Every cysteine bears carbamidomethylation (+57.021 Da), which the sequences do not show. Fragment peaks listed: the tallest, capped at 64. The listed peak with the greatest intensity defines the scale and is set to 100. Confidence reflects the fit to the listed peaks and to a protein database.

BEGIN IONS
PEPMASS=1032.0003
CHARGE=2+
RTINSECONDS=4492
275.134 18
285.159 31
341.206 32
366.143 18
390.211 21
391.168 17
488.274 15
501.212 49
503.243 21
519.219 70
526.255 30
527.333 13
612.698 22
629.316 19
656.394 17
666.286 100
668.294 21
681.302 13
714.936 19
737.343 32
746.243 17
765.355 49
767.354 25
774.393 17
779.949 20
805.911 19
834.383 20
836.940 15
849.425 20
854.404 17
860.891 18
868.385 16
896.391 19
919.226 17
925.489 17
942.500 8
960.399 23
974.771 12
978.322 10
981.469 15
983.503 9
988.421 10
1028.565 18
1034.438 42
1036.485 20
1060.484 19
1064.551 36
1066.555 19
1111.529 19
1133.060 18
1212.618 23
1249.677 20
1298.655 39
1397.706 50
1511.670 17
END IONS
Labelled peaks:
y(6)	854.404
y(8)	1064.551
y(10)	1298.655
y(11)	1397.706
b(3)	391.168
b(4)	519.219
b(5)	666.286
b(6)	765.355
b(4)-H2O	501.212
b(7)-H2O	834.383
Proposed sequence: [+26.0157]-NYSQFVSFPIYTWQEK (low)
Precursor neutral mass: 2061.986 Da

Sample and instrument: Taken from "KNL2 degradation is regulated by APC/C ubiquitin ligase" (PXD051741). Species: Arabidopsis thaliana. Conditions of this sample: extract: IgG bead affinity purification, in-gel tryptic digest. Peptides were generated by digestion with trypsin. Analysis was carried out on maXis.